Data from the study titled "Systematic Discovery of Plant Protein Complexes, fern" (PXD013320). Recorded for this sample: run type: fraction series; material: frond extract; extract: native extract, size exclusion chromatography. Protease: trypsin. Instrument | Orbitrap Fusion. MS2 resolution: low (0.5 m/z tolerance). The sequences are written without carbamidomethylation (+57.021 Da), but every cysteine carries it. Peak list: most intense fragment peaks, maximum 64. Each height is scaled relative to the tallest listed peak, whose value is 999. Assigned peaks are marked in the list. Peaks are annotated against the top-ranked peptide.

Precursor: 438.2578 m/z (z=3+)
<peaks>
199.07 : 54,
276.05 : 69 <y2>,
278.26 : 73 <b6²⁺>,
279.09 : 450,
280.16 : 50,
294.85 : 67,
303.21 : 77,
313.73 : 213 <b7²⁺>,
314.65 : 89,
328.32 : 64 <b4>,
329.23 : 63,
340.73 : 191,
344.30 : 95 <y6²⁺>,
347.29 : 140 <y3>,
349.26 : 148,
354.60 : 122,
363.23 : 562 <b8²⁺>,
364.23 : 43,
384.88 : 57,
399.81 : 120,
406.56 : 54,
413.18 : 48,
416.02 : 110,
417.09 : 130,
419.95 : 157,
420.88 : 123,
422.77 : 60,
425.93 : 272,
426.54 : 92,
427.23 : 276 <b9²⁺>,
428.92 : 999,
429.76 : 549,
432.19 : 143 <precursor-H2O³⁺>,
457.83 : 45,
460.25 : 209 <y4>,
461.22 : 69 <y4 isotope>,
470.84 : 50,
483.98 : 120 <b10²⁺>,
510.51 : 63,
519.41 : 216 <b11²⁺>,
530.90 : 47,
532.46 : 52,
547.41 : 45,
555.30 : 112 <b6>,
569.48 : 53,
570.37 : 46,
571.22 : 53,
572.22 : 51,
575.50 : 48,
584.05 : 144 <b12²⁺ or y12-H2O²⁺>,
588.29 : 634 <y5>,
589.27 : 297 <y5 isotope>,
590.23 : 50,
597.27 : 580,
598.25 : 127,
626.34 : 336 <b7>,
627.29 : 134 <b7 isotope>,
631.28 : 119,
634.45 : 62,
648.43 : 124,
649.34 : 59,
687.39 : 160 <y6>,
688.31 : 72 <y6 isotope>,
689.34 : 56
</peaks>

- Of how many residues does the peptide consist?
  It has 13 residues.

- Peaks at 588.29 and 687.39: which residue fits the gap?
  The gap is 99.10, which matches valine (V), residue mass 99.07.

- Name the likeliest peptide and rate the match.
  KGAALNAVQIAEK (0.99)

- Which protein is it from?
  aspartate-semialdehyde dehydrogenase (KP509_32G002900, A0A8T2QSM0), residues 375 to 387.

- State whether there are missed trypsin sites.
  The number of missed sites is 1: after K1.

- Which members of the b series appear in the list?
  b4, b6, b7, b8, b9, b10 and b11.